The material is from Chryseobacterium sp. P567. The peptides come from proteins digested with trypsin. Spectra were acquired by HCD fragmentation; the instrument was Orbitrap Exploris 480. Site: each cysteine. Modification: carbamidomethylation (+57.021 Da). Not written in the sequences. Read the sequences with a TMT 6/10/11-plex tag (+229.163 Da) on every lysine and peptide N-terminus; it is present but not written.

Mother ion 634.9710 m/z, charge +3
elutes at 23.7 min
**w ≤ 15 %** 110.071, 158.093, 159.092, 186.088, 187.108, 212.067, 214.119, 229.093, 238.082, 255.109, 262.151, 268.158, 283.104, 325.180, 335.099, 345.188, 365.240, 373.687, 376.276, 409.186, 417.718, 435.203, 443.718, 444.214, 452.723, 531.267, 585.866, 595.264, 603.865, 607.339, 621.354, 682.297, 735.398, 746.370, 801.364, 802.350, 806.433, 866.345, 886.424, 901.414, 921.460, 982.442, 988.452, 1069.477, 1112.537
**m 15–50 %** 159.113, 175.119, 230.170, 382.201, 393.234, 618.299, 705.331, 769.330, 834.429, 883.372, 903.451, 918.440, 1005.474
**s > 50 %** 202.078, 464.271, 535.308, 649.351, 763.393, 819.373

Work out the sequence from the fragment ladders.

The 3+ precursor ion, m/z 634.9710, has neutral mass 1901.891 Da.

The y ions, taken from the C-terminus, build up from water plus a proton (19.018):
y1 175.119: +156.101 = R
y2 262.151: +87.032 = S
y3 409.186: +147.035 = M(+15.99)
y4 595.264: +186.078 = W
y5 682.297: +87.033 = S
y6 769.330: +87.033 = S
y7 883.372: +114.042 = N
y8 982.442: +99.070 = V
y9 1069.477: +87.035 = S
From the last y ion to the intact peptide (MH+): 833.42 = residues left unassigned

Start at 1.007 (a proton) and follow the b series from the N-terminus:
b1 393.234: +392.227 = Y with the terminal +229.16
b2 464.271: +71.037 = A
b3 535.308: +71.037 = A
b4 649.351: +114.043 = N
b5 763.393: +114.042 = N
b6 834.429: +71.036 = A
b7 921.460: +87.031 = S

Sequence matched: YAANNASVNSSWM[Oxidation]SR (theoretical mass 1901.889 Da).

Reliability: very high, 99%
Fragment assignments:
- y1-NH3+, 158.093
- imm. W, 159.092
- internal-SV-CO, 159.113
- y1+, 175.119
- internal-AN, 186.088
- internal-SV, 187.108
- internal-VN, 214.119
- internal-NN, 229.093
- tag ion, 230.170
- y2+, 262.151
- y3-CH4SO+, 345.188
- a1+, 365.240
- b1+, 393.234
- y3+, 409.186
- b2+, 464.271
- y4-CH4SO+, 531.267
- b3+, 535.308
- y4+, 595.264
- y5-CH4SO+, 618.299
- a4+, 621.354
- b4+, 649.351
- y5+, 682.297
- y6-CH4SO+, 705.331
- a5+, 735.398
- b5-NH3+, 746.370
- b5+, 763.393
- y6+, 769.330
- a6+, 806.433
- y7-CH4SO+, 819.373
- b6+, 834.429
- y7-NH3+, 866.345
- y7+, 883.372
- b7-H2O+, 903.451
- y8-CH4SO+, 918.440
- b7+, 921.460
- y8+, 982.442
- y9-CH4SO+, 1005.474
- y9+, 1069.477